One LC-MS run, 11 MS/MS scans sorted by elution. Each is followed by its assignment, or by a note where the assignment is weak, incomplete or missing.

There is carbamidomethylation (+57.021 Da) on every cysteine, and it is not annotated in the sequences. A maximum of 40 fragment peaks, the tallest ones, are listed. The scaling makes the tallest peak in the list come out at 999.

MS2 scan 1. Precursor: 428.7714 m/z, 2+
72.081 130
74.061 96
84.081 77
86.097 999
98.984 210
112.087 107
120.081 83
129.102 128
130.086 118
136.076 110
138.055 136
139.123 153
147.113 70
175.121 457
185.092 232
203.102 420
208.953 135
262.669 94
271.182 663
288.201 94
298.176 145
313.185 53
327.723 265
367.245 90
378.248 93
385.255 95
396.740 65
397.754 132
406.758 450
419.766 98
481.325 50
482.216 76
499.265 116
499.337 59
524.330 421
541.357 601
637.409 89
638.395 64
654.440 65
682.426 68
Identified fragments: no ion series assigned
Rank 1: no confident match

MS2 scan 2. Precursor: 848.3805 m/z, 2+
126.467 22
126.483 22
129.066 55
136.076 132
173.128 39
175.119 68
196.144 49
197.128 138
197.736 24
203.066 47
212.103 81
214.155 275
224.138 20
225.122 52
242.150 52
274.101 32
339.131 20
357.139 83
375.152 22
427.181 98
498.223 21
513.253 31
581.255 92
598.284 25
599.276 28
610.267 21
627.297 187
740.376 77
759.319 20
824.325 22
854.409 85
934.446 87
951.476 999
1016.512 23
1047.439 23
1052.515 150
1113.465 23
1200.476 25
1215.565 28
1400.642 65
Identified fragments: no ion series assigned
Rank 1: no confident match

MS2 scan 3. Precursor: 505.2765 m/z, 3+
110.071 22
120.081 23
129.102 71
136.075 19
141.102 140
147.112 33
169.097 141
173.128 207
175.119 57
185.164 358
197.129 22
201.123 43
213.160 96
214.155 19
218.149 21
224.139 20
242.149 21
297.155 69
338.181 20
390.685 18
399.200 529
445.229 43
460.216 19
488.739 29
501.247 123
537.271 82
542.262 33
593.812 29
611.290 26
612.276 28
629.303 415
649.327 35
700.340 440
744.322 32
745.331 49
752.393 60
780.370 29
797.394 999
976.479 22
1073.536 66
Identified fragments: no ion series assigned
Rank 1: unknown

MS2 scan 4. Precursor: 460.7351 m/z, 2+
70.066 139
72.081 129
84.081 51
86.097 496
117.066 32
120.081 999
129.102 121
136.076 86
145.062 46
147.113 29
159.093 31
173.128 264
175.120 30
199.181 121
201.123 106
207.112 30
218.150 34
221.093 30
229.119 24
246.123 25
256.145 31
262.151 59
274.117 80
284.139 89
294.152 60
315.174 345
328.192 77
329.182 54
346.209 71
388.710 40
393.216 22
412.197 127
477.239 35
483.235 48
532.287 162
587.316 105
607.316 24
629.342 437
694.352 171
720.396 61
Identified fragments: no ion series assigned
Rank 1: unassigned

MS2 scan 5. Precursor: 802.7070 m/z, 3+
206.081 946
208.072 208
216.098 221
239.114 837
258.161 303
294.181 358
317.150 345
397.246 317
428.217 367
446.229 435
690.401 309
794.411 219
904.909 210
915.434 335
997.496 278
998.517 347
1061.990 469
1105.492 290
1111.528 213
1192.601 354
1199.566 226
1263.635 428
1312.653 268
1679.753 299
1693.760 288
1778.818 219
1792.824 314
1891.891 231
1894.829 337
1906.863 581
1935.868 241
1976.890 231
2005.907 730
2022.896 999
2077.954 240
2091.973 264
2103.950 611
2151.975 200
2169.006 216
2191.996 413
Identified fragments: no ion series assigned
Rank 1: unidentified

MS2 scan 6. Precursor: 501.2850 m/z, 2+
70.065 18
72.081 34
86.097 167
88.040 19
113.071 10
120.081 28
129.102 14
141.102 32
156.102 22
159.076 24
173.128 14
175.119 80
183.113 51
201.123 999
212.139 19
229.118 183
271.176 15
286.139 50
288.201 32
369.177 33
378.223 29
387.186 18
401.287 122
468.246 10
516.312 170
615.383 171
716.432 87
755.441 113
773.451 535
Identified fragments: 175.12 (y1 +R), 288.20 (y2 +I), 615.38 (y5 +IVD), 201.12 (b2 +SI), 387.19 (b4 +EG), 271.18 (y2-NH3), 183.11 (b2-H2O), 369.18 (b4-H2O), 173.13 (a2), 229.12 (DI internal), 72.08 (imm. V), 86.10 (imm. L/I), 88.04 (imm. D)
Rank 1: SIEGIVDIR (prob. 65%)

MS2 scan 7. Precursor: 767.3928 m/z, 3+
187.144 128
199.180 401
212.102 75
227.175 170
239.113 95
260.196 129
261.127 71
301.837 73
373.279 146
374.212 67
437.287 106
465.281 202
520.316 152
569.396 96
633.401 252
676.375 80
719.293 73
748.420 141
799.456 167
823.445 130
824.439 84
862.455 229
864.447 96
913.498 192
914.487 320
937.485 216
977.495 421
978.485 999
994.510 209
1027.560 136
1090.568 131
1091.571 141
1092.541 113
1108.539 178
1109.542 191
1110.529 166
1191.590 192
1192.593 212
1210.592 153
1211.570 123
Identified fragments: no ion series assigned
Rank 1: unassigned
Part of the spectrum fits: IITHPNFNGNTLDNDIM[+15.9949]LIK, 3+, precursor 767.06. Ions: 227.18 (b2), 260.20 (y2), 373.28 (y3), 465.28 (b4), 520.32 (y4), 633.40 (y5), 676.38 (b6), 823.45 (b7), 937.49 (b8), 977.50 (y8), 994.51 (b9)

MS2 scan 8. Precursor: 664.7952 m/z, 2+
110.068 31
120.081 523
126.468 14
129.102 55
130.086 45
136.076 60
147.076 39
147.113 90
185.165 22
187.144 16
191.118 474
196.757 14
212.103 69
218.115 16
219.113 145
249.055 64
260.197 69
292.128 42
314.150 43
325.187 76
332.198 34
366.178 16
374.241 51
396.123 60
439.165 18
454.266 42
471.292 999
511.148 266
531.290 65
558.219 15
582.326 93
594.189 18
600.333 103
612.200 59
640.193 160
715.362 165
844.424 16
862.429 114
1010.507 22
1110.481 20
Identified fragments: no ion series assigned
Rank 1: unassigned

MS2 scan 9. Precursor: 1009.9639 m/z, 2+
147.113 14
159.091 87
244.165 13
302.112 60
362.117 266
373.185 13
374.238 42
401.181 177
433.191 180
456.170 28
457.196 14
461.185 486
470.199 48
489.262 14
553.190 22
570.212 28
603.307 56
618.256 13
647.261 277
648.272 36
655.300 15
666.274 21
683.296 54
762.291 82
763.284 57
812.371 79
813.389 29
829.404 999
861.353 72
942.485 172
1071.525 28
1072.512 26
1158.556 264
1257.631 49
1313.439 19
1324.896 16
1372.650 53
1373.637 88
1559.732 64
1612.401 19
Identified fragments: no ion series assigned
Rank 1: no peptide assigned

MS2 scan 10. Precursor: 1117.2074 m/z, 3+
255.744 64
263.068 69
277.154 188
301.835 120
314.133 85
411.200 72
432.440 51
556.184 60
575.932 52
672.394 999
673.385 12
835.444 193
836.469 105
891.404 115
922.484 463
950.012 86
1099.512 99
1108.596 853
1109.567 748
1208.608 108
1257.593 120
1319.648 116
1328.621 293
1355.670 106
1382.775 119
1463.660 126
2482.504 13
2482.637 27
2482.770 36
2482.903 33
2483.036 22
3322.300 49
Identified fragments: no ion series assigned
Rank 1: unidentified

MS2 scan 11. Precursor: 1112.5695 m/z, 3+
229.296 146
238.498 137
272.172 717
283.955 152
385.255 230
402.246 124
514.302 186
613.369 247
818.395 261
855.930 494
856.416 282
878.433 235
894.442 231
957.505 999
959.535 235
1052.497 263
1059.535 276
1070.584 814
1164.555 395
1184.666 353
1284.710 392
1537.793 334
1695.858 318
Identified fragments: no ion series assigned
Rank 1: none found

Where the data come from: The sample analysed here came from Sordaria macrospora. Proteogenomics study refining the genome annotation of the model fungus Sordaria macrospora by combining database searches, six-frame translation and de novo peptide sequencing. Wild-type mycelium was grown in different media (BMM, CM, SWG) and for different times (2 to 7 days) to cover developmental and physiological states, including detection of A-to-I RNA editing events. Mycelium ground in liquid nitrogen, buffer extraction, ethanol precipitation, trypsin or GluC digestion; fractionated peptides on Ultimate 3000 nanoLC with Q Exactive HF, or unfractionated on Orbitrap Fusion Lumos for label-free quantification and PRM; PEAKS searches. Sample conditions: strain: R19027 (wild type); genotype: wild type; genome: PRJNA391581; material: mycelium; time: 7 days; medium: BMM liquid medium; method: trypsin digestion, pH 8. Digestion was done with trypsin.